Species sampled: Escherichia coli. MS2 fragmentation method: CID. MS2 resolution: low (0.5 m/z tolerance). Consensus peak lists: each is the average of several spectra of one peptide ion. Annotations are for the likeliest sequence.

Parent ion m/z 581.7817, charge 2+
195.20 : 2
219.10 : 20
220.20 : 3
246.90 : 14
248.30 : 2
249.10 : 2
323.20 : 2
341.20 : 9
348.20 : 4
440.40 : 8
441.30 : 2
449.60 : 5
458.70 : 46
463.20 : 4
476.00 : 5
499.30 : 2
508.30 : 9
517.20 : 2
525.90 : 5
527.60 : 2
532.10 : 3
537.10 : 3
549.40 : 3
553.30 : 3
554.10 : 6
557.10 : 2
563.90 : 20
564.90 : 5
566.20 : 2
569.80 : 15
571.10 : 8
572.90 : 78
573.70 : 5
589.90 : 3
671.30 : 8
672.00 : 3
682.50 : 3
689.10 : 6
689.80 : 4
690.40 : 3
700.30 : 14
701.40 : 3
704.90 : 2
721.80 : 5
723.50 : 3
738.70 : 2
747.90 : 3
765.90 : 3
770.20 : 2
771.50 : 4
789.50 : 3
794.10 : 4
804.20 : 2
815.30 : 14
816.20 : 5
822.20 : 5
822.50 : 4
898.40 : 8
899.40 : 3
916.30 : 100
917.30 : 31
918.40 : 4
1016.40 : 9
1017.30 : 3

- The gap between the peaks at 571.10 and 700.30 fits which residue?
  The difference is 129.20, which corresponds to glutamate (E), residue mass 129.04.

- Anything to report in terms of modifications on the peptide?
  No.

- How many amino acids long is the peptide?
  The peptide has 10 residues.

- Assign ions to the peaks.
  {"219.10": "a2", "246.90": "b2", "323.20": "y3-18", "341.20": "y3", "348.20": "b3", "458.70": "y8^2", "463.20": "b4", "508.30": "y9^2", "571.10": "y5", "572.90": "precursor-18^2", "700.30": "y6", "701.40": "y6+i", "804.20": "b7-18", "815.30": "y7", "816.20": "y7+i", "822.20": "b7", "898.40": "y8-18", "916.30": "y8", "917.30": "y8+i", "1016.40": "b9", "1017.30": "b9+i"}

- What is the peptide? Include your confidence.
  FVTDEMVGHK
Confidence: 99%
Could also be: nothing close

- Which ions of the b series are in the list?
  b2, b3, b4, b7 and b9.